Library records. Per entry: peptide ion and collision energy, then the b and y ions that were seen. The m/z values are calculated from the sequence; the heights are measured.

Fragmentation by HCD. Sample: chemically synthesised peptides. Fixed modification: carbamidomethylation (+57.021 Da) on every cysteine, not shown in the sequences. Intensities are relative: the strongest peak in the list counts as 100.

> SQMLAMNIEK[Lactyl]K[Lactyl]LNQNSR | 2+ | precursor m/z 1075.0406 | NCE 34
(175.119 18) y1; (216.098 100) b2;
(262.151 10) y2; (347.138 56) b3;
(376.194 17) y3; (460.222 15) b4;
(504.252 17) y4; (531.260 14) b5;
(618.295 46) y5; (662.300 6) b6;
(731.379 41) y6; (889.427 3) b8;
(931.496 40) y7; (1131.612 46) y8;
(1260.654 82) y9; (1373.738 32) y10;
(1487.781 53) y11; (1618.822 53) y12;
(1689.859 41) y13; (1802.943 11) y14;
(1933.983 4) y15

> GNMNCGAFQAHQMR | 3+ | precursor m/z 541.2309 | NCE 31
(172.072 64) b2; (175.119 25) y1;
(286.142 8) y4 2+; (303.112 13) b3;
(306.159 17) y2; (321.661 3) y5 2+;
(385.690 22) y6 2+; (434.218 24) y3;
(459.224 47) y7 2+; (494.743 28) y8 2+;
(523.253 100) y9 2+; (571.277 32) y4;
(577.186 2) b5; (603.269 26) y10 2+;
(642.314 69) y5; (660.290 26) y11 2+;
(725.810 21) y12 2+; (770.373 44) y6;
(917.441 27) y7; (988.478 2) y8;
(1045.500 11) y9; (1205.530 2) y10

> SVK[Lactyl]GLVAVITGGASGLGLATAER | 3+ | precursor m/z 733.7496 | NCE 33
(175.119 15) y1; (187.108 7) b2;
(188.103 1) y3 2+; (304.162 6) y2;
(328.703 1) b6 2+; (330.687 1) y6 2+;
(364.221 5) b7 2+; (375.199 10) y3;
(387.224 16) b3; (413.755 8) b8 2+;
(415.740 1) y8 2+; (444.245 7) b4;
(444.251 7) y9 2+; (470.297 17) b9 2+;
(476.246 25) y4; (487.767 1) y10 2+;
(520.821 6) b10 2+; (523.285 1) y11 2+;
(547.283 38) y5; (549.332 1) b11 2+;
(557.329 12) b5; (577.843 5) b12 2+;
(613.361 1) b13 2+; (630.831 1) y14 2+;
(656.398 12) b6; (660.367 21) y6;
(685.388 1) b15 2+; (687.373 1) y15 2+;
(717.389 100) y7; (727.435 35) b7;
(826.503 32) b8; (830.473 22) y8;
(887.495 57) y9; (939.587 7) b9;
(974.527 59) y10; (1040.635 2) b10;
(1045.564 13) y11; (1056.605 1) y22 2+;
(1097.656 1) b11; (1102.585 27) y12;
(1154.678 2) b12; (1159.607 47) y13;
(1225.715 1) b13; (1260.654 35) y14;
(1369.769 1) b15; (1373.738 6) y15;
(1472.807 1) y16; (1543.844 1) y17

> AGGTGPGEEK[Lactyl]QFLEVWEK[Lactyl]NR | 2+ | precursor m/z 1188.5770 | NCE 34
(175.119 100) y1; (489.278 18) y3;
(618.321 14) y4; (804.400 41) y5;
(903.468 23) y6; (1231.559 9) b12;
(1292.663 33) y9; (1420.722 20) y10;
(1620.838 14) y11; (1749.881 10) y12

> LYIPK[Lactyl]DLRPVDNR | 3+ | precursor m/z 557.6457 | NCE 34
(175.119 11) y1; (277.155 40) b2;
(289.162 72) y2; (390.239 1) b3;
(404.189 1) y3; (435.251 30) y7 2+;
(492.765 3) y8 2+; (592.823 5) y9 2+;
(600.310 8) y5; (641.349 100) y10 2+;
(697.891 40) y11 2+; (779.423 13) y12 2+;
(869.495 2) y7

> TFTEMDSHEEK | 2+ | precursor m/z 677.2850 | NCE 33
(147.113 6) y1; (249.123 45) b2;
(276.155 7) y2; (350.171 8) b3;
(405.198 7) y3; (438.182 2) y7 2+;
(479.214 2) b4; (502.703 2) y8 2+;
(542.257 15) y4; (553.227 14) y9 2+;
(626.761 7) y10 2+; (629.289 32) y5;
(744.316 28) y6; (875.356 46) y7;
(949.372 1) b8; (1004.399 35) y8;
(1078.415 2) b9; (1105.447 100) y9;
(1207.457 3) b10; (1252.515 2) y10

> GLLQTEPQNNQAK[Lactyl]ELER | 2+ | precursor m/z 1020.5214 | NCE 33
(171.113 6) b2; (175.119 8) y1;
(284.197 8) b3; (304.162 3) y2;
(417.246 6) y3; (513.303 1) b5;
(546.288 7) y4; (642.346 1) b6;
(699.852 12) y11 2+; (746.404 8) y5;
(817.441 9) y6; (945.500 6) y7;
(1059.543 8) y8; (1173.586 10) y9;
(1301.644 4) y10; (1398.697 100) y11;
(1527.740 11) y12; (1628.787 15) y13;
(1756.846 1) y14

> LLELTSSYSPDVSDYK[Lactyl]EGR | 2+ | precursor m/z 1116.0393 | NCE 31
(175.119 14) y1; (227.175 51) b2;
(232.140 13) y2; (356.218 57) b3;
(361.183 16) y3; (469.302 13) b4;
(561.299 15) y4; (570.350 14) b5;
(570.762 2) y9 2+; (619.288 5) y10 2+;
(657.382 3) b6; (662.804 1) y11 2+;
(724.362 19) y5; (831.368 1) y14 2+;
(839.389 11) y6; (881.892 1) y15 2+;
(907.477 1) b8; (926.421 28) y7;
(935.951 2) b16 2+; (994.509 1) b9;
(1000.473 1) b17 2+; (1025.490 5) y8;
(1140.517 5) y9; (1206.589 1) b11;
(1237.570 100) y10; (1305.657 5) b12;
(1324.602 57) y11; (1487.665 43) y12;
(1507.716 6) b14; (1574.697 19) y13;
(1661.729 21) y14; (1762.777 16) y15;
(1875.861 1) y16